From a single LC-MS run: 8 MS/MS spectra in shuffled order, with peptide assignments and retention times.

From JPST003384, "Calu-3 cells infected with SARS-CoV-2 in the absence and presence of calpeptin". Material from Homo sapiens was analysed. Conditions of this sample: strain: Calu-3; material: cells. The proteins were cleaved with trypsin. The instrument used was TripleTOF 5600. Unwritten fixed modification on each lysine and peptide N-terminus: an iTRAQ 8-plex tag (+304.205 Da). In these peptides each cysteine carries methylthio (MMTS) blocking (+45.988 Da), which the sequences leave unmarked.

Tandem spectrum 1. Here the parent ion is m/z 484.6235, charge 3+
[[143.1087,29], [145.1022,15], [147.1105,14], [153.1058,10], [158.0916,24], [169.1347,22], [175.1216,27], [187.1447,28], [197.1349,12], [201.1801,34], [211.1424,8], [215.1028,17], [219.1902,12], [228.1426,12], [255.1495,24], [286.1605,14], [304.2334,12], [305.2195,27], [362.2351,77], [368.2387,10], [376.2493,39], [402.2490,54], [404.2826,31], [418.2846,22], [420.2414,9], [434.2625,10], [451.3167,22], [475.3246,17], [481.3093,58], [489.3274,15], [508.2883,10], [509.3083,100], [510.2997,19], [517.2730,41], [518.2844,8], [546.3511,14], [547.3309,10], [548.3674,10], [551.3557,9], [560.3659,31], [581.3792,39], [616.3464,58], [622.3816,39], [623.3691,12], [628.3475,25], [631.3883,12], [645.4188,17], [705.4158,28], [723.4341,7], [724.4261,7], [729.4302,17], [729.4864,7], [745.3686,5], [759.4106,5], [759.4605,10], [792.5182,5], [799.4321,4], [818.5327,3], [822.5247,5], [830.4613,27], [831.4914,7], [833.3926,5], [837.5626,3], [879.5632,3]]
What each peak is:
  158.0916 y1-NH3
  175.1216 y1
  215.1028 int. VD
  362.2351 b1
  402.2490 y3
  481.3093 a2
  509.3083 b2
  517.2730 y4
  616.3464 y5
  622.3816 b3
  705.4158 b4-H2O
  723.4341 b4
  729.4302 y6
  830.4613 y7
Best match: GFITIVDVQR [99%]
Retention time: 51.2 min

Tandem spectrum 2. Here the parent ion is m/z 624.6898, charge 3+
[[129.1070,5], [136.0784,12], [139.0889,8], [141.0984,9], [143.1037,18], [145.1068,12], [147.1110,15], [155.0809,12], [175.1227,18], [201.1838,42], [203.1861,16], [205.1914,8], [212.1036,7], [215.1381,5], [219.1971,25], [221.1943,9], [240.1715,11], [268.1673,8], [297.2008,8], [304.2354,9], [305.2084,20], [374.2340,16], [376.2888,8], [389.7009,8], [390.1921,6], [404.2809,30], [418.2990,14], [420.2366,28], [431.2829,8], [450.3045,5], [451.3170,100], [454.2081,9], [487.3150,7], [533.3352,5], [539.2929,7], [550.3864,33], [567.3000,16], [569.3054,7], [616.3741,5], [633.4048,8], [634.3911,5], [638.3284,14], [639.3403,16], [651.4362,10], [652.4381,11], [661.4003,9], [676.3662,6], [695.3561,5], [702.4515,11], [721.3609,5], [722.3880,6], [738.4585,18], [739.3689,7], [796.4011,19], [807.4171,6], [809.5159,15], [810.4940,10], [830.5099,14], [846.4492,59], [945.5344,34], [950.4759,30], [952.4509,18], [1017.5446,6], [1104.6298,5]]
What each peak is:
  212.1036 int. GPG
  268.1673 int. PGI
  451.3170 y1
  454.2081 b1
  539.2929 a2
  550.3864 y2
  567.3000 b2
  638.3284 b3
  651.4362 y3
  721.3609 b4-H2O
  738.4585 y4
  739.3689 b4
  796.4011 b5
  809.5159 y5
  950.4759 b7
Best match: CLATGPGIASTVK [99%]
Retention time: 47.2 min

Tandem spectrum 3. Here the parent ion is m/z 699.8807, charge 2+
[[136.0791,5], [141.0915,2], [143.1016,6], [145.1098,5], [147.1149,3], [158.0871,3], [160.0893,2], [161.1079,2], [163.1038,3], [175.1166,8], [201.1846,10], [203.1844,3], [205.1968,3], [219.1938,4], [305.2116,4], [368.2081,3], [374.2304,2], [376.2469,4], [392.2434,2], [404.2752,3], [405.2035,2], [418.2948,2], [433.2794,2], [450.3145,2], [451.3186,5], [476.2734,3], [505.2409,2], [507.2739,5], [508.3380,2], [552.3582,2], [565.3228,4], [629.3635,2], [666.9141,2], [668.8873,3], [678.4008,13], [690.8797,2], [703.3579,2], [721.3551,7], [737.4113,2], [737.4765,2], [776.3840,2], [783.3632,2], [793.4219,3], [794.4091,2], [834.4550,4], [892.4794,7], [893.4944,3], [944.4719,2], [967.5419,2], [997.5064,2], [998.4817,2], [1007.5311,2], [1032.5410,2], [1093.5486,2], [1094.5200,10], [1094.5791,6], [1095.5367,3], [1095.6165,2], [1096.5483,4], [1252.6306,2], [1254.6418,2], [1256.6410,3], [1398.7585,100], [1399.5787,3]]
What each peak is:
  175.1166 y1
  305.2116 cleaved tag
  392.2434 b1
  507.2739 b2
  678.4008 y5
  690.8797 precursor-H2O 2+
  703.3579 b4-H2O
  721.3551 b4
  776.3840 y6-NH3
  793.4219 y6
  834.4550 b5
  892.4794 y7
  997.5064 b6
  1007.5311 y8
  1398.7585 precursor
Best match: SDVDLYQVR [99%]
Retention time: 39.2 min

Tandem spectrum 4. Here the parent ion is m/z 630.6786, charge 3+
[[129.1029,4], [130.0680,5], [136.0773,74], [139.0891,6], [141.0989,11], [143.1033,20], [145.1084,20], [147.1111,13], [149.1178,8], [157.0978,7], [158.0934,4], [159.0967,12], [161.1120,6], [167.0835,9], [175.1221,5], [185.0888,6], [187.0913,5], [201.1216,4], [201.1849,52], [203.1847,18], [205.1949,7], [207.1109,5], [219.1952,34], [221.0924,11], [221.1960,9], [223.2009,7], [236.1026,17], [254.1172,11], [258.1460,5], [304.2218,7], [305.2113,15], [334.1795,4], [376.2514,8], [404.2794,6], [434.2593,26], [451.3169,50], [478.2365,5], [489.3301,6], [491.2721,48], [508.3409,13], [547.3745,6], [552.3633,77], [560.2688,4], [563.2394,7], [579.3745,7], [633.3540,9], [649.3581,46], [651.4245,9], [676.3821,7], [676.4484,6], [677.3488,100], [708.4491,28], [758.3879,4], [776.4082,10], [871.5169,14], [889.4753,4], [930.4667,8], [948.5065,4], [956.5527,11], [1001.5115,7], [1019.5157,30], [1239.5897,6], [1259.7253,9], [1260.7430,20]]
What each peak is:
  129.1029 int. GV-CO
  136.0773 imm. Y
  157.0978 int. GV
  201.1216 int. VT
  221.0924 int. YG
  258.1460 int. GVT
  305.2113 cleaved tag
  434.2593 b1
  451.3169 y1
  491.2721 b2
  552.3633 y2
  563.2394 int. PSSAYG
  649.3581 a3
  651.4245 y3
  677.3488 b3
  708.4491 y4
  871.5169 y5
  930.4667 b6-H2O
  1001.5115 b7-H2O
  1019.5157 b7
  1239.5897 b9
Best match: EGWPSSAYGVTK [99%]
Retention time: 42.3 min

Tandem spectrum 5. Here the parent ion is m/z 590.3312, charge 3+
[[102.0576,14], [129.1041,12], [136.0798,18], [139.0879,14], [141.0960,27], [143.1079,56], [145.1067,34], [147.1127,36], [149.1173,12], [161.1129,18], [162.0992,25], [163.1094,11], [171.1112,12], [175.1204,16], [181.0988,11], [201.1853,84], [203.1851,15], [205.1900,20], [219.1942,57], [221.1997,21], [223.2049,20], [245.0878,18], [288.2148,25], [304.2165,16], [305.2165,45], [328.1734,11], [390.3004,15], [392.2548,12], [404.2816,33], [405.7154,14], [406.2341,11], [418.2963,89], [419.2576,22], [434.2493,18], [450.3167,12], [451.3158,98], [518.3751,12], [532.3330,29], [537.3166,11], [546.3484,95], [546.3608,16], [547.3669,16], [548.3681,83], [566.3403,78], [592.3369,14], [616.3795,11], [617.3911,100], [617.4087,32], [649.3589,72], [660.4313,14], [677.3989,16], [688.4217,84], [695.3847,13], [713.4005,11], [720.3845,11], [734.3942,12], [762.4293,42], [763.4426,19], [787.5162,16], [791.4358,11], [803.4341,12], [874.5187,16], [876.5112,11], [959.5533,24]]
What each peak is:
  390.3004 a1
  405.7154 y4 2+
  418.2963 b1
  451.3158 y1
  546.3608 b2
  566.3403 y2
  617.3911 b3
  660.4313 a4
  688.4217 b4
  959.5533 b7
Best match: LQAAVDGPM(+15.99)DK [99%]
Retention time: 38.1 min

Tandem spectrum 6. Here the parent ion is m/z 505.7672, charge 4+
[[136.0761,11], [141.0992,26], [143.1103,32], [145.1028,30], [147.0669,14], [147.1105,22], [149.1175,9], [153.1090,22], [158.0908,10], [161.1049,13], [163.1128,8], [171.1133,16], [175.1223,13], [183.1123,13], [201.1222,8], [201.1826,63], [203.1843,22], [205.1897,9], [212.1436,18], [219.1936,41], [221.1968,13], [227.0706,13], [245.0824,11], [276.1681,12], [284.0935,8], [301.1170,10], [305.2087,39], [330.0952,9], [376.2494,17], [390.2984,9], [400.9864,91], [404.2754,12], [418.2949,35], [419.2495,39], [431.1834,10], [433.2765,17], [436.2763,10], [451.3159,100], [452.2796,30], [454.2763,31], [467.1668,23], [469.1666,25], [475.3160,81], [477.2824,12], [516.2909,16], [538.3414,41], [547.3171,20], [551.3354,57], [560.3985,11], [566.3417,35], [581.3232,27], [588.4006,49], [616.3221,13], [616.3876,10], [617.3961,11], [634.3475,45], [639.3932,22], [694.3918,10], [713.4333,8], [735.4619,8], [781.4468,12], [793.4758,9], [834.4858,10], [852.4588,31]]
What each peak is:
  419.2495 b1
  451.3159 y1
  547.3171 b2
  566.3417 y2
  634.3475 b3
  793.4758 y4
Best match: NQSFCPTVNLDK [99%]
Retention time: 49.2 min

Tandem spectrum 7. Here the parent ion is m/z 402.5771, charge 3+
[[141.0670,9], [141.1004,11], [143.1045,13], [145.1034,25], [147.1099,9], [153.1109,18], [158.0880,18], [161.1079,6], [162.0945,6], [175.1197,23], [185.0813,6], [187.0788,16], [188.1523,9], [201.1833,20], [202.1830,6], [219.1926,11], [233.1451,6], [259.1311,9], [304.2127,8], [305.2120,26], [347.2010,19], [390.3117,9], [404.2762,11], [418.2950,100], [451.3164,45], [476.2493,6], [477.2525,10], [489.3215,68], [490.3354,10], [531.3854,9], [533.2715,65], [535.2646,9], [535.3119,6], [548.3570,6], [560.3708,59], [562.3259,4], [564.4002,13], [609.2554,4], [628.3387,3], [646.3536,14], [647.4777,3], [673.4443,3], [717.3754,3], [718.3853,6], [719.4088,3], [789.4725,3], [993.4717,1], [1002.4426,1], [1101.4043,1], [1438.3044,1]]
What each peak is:
  175.1197 y1
  305.2120 cleaved tag
  347.2010 y3
  418.2950 b1
  476.2493 y4
  533.2715 y5
  560.3708 b3
  628.3387 y6-H2O
  646.3536 y6
  673.4443 b4
  717.3754 y7
Best match: LAAIGEATR [99%]
Retention time: 43.5 min

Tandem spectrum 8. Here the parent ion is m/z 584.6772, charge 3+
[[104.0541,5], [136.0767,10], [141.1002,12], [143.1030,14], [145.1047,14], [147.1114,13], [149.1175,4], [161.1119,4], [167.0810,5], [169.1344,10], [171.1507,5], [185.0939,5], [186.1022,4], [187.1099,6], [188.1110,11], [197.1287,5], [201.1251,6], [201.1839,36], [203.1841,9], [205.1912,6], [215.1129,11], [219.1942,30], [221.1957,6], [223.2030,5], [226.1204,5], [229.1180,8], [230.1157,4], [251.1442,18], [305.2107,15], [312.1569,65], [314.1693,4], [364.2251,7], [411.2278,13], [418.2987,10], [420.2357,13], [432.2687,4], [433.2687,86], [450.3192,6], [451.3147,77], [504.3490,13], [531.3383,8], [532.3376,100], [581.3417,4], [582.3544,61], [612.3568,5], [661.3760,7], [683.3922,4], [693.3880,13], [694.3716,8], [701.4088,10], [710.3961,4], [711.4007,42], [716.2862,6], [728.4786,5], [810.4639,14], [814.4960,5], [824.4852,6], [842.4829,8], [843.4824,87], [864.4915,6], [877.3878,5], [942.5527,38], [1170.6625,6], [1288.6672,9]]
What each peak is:
  104.0541 imm. M
  169.1344 int. VP-CO
  197.1287 int. VP
  229.1180 int. VE
  305.2107 cleaved tag
  314.1693 int. VDV
  433.2687 b1
  451.3147 y1
  532.3376 b2
  582.3544 y2
  612.3568 b3-NH3
  693.3880 y3-H2O
  694.3716 y3-NH3
  711.4007 y3
  810.4639 y4
  843.4824 b5
  942.5527 b6
  1170.6625 b8
Best match: QVPVDVVEMK [99%]
Retention time: 45.4 min